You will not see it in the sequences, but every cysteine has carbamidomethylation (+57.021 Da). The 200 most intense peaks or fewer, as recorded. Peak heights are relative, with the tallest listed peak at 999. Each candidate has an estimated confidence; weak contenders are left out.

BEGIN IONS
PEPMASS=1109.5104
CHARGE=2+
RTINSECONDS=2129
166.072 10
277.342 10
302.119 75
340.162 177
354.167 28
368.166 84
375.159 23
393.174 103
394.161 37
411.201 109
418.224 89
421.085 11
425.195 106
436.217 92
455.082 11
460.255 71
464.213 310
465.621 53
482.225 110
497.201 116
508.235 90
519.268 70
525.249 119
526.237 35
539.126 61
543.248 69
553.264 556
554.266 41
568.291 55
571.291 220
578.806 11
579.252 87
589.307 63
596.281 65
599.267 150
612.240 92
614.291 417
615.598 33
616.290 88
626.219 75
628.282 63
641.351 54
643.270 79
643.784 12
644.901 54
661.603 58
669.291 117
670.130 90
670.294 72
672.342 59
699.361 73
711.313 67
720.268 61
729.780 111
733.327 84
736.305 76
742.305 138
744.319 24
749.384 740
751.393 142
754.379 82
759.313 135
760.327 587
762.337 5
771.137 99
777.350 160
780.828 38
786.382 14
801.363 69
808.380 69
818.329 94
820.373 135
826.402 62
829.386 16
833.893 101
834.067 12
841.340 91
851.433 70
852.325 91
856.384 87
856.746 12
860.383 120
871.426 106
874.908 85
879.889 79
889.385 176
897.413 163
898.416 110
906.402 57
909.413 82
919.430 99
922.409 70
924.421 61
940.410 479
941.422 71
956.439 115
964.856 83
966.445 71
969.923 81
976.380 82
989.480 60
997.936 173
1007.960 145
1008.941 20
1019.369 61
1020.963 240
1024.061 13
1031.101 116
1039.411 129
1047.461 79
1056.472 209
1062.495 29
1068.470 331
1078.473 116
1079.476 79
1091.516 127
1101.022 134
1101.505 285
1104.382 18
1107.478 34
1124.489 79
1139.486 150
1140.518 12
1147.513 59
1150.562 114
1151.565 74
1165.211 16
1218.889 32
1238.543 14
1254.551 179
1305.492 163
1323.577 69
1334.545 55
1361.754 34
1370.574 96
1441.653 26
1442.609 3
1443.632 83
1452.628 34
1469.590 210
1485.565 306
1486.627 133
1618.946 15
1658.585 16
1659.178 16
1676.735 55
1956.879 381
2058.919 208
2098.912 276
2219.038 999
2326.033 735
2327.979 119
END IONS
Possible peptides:
  GNASVNAYYQADNTPVAGYTAA [99%]
Modifications: none; Molecular formula: C96H140N26O35; Monoisotopic mass: 2216.9974 Da; Intensity explained: 29%; Bonds covered: 11 of 21; Cleavage: one end was not made by the enzyme; Order taken from the database: G1-N6, A11-D12, N13-T14, P15-V16, T20-A22
Annotated peaks:
749.384 y8
760.327 b8-NH3
553.264 y6
940.410 b9
614.291 b7
1956.879 b19
1068.470 b10
464.213 y5-H2O
1254.551 b12
777.350 b8
525.249 b6-H2O
482.225 y5
411.201 b5-H2O
425.195 y4
393.174 int AGYT
922.409 b9-H2O
543.248 b6
596.281 b7-H2O
554.266 y6 isotope
1452.628 b14-NH3
1062.495 y11-NH3
1441.653 y14

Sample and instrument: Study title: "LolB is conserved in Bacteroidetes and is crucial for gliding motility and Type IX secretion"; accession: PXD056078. Source species: Flavobacterium johnsoniae. Peptides were produced with trypsin as the protease. Which instrument? timsTOF Pro.